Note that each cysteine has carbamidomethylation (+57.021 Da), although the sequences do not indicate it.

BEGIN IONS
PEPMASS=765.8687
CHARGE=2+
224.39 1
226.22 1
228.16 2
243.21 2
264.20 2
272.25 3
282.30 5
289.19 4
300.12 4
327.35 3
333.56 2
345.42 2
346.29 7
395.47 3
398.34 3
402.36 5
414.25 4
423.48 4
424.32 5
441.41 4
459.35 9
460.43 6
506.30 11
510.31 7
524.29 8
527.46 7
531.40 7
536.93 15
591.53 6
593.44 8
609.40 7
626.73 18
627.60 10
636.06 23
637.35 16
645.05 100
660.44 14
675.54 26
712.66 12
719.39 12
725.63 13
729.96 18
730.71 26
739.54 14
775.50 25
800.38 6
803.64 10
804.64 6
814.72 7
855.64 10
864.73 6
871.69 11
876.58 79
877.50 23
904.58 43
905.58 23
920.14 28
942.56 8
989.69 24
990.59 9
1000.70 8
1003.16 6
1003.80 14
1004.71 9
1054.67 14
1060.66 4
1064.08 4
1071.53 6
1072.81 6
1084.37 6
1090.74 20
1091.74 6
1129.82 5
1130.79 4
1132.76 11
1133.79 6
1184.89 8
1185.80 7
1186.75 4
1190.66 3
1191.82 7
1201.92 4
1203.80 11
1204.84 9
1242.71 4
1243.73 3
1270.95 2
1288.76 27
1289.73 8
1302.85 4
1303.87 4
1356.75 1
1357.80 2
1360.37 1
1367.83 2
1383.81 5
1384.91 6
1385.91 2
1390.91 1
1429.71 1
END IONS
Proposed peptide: [+26.0157]-TDPTTLTDEEINR (confidence 85%)
PTMs: an acetaldehyde adduct on the N-terminus; Precursor mass error: +1.3 ppm; Matched intensity: 42%; Backbone bonds with an ion: 11 of 12; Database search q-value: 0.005; Organism: Homo sapiens
Assignments: 243.21 [b2] | 272.25 [y2-NH3] | 289.19 [y2] | 402.36 [y3] | 441.41 [b4] | 524.29 [b5-H2O] | 531.40 [y4] | 536.93 [y9-H2O(2+)] | 636.06 [y11-H2O(2+)] | 645.05 [y11(2+)] | 660.44 [y5] | 775.50 [y6] | 876.58 [y7] | 877.50 [y7 isotope] | 989.69 [y8] | 990.59 [y8 isotope] | 1000.70 [b9] | 1090.74 [y9] | 1091.74 [y9 isotope] | 1191.82 [y10] | 1242.71 [b11] | 1243.73 [b11 isotope] | 1288.76 [y11] | 1289.73 [y11 isotope] | 1356.75 [b12]

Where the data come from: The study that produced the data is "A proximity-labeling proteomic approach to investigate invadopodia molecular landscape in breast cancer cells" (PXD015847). Origin (species): Homo sapiens. Experimental condition: strain: MDA-MB-231; material: cells; extract: avidin pulldown of biotinylated proteins. enzyme=trypsin. The mass spectrometer was LTQ Orbitrap Velos. Fragment m/z values are accurate only to about 0.5.